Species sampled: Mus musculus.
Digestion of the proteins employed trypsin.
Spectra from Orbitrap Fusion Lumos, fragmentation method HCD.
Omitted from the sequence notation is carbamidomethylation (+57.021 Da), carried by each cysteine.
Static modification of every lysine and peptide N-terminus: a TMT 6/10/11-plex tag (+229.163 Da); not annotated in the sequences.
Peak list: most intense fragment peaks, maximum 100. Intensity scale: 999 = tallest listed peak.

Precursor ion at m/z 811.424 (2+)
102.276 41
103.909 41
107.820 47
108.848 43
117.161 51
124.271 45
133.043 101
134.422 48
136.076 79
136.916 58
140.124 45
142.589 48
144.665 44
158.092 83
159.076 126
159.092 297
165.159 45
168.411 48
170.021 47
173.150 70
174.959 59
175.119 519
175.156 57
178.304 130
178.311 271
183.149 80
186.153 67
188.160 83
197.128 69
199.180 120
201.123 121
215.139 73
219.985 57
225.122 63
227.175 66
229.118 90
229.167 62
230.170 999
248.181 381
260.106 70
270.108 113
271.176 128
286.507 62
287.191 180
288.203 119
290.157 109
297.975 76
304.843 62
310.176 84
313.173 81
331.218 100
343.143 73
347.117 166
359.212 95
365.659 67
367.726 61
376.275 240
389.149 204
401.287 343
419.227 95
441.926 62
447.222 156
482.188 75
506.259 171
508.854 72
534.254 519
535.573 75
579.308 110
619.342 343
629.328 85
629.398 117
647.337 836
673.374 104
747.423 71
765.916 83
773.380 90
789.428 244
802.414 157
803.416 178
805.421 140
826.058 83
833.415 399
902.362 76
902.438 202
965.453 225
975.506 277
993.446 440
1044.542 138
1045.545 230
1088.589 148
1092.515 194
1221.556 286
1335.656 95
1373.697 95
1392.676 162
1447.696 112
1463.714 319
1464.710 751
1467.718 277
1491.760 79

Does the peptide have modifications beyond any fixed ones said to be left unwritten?
Nope.

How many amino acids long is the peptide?
Residues: 11.

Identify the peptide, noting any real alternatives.
  GCSIWCVELIR 0.99

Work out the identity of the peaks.
  230.170 whole tag
  647.337 b4
  175.119 y1
  534.254 b3
  993.446 b6
  833.415 b5
  401.287 y3
  619.342 a4
  159.092 immonium W
  1221.556 b8
  975.506 y7
  789.428 y6
  965.453 a6
  389.149 internal-CVE
  1092.515 b7
  287.191 b1
  506.259 a3
  802.414 parent-H2O++
  447.222 b2
  1088.589 y8
  805.421 a5
  271.176 y2-NH3
  288.203 y2
  629.398 y5
  579.308 y9-H2O++
  133.043 immonium C(cam)
  1335.656 y10
  419.227 a2
  629.328 b4-H2O
  158.092 y1-NH3

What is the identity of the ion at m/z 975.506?
The peak at m/z 975.506 comes from y7, that is, the last 7 residues (WCVELIR), charge 1+.

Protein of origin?
Queuosine 5'-phosphate N-glycosylase/hydrolase (QNG1, G3X8U3), residues 278 to 288.

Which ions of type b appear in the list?
b1, b2, b3, b4, b5, b6, b7 and b8.